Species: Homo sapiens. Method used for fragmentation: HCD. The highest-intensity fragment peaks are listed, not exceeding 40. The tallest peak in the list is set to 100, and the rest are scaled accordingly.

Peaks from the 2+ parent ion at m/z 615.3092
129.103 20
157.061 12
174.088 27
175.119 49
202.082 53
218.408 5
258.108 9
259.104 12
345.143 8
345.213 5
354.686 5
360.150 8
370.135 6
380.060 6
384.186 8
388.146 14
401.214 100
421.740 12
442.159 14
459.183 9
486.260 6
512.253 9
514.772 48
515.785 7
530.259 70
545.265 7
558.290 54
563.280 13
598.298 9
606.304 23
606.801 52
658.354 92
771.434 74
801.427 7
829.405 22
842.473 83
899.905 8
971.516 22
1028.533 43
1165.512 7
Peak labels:
ion	m/z
y1	175.119
y3	401.214
y4	530.259
y5	658.354
y6	771.434
y7	842.473
y7++	421.740
y8	971.516
y8++	486.260
y9	1028.533
y9++	514.772
y10++	558.290
b2	202.082
b3	259.104
b4	388.146
b5	459.183
b8	829.405
y3-NH3	384.186
b4-H2O	370.135
b5-NH3	442.159
a2	174.088
a4	360.150
precursor-H2O++	606.304
precursor-NH3++	606.801
internal-GEA	258.108
internal-SGEA	345.143
Best hit: NSGEALKEPER - secure
Modified residues: none | Elemental formula: C50H84N16O20 | Precursor error: -0.8 ppm | Cleavages seen: 9 of 10 | From protein: DENN domain-containing protein 2D (DENND2D, Q9H6A0) | Location: 28-38 | Organism: Homo sapiens